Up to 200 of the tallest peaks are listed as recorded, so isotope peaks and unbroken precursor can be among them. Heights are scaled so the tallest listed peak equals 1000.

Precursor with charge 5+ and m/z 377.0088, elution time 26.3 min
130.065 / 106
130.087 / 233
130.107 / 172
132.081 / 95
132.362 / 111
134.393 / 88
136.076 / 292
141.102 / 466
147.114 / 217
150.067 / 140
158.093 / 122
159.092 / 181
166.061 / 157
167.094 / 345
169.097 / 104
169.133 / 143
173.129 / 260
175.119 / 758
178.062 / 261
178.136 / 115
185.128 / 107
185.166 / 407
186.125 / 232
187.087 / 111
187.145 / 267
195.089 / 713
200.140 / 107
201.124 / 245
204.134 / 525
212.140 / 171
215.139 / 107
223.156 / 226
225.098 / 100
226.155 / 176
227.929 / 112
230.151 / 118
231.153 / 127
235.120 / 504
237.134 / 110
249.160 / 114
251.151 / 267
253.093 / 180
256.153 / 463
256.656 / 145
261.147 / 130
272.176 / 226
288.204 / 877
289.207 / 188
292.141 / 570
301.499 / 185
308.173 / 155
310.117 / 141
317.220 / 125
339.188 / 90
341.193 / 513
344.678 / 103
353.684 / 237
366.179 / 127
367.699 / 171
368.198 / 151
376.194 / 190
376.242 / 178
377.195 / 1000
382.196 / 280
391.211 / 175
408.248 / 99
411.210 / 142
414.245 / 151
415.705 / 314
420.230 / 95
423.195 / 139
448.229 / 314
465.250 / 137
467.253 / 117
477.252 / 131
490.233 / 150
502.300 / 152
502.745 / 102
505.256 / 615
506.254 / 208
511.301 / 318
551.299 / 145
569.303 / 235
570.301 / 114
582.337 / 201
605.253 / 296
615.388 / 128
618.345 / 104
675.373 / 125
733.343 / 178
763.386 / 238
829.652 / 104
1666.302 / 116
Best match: TKPH[Carbamidomethyl]VNIGTIGHIDHGK (prob. 45%); alternatively [Carbamidomethyl]-TKPHVNIGTIGHIDHGK (prob. 15%); alternatively TK[Carbamidomethyl]PHVNIGTIGHIDHGK (prob. 10%)
Localization is not certain.
Neutral mass: 1880.008 Da
Interpreted peaks for the first candidate: 147.114 (y1); 204.134 (y2); 341.193 (y3); 569.303 (y5); 353.684 (y6(2+)); 763.386 (y7); 382.196 (y7(2+)); 551.299 (y15(3+)); 230.151 (b2); 261.147 (b4(2+)); 367.699 (b6(2+)); 130.087 (y1-17); 186.125 (y2-18); 344.678 (y6-18(2+)); 212.140 (b2-18); 368.198 (b6(2+) iso1); 570.301 (y5 iso1)

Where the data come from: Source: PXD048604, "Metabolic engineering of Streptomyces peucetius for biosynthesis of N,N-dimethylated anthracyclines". Source species: Streptomyces peucetius subsp. caesius. Proteolytic enzyme: trypsin. Mass spectrometer Q Exactive HF, fragmentation HCD.